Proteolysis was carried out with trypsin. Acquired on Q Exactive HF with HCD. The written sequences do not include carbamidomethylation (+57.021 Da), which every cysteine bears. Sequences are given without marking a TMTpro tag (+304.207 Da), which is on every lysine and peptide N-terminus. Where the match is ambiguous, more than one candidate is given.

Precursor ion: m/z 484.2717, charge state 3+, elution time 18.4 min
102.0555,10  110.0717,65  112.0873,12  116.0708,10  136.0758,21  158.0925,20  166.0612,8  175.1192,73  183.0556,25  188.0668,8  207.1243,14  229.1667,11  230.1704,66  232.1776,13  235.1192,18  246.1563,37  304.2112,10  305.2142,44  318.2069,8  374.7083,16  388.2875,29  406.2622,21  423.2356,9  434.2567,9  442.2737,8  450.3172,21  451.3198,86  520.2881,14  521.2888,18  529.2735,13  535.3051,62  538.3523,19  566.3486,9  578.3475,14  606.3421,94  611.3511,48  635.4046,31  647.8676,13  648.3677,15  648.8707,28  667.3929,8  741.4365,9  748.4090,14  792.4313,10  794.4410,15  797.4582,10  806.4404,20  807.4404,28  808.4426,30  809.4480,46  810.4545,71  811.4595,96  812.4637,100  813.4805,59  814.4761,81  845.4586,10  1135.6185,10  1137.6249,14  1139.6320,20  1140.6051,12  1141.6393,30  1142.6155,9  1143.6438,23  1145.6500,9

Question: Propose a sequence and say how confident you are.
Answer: TEAPHCK
ID confidence: secure

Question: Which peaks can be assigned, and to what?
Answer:
- E immonium, 102.06
- H immonium, 110.07
- whole tag, 305.21
- y3^2+, 374.71
- b1, 406.26
- y4^2+, 423.24
- y1, 451.32
- b2, 535.31
- a3, 578.35
- b3, 606.34
- y2, 611.35
- y3, 748.41
- y4, 845.46

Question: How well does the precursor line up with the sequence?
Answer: The m/z should be 484.2705 in theory, so the error is +2.6 ppm.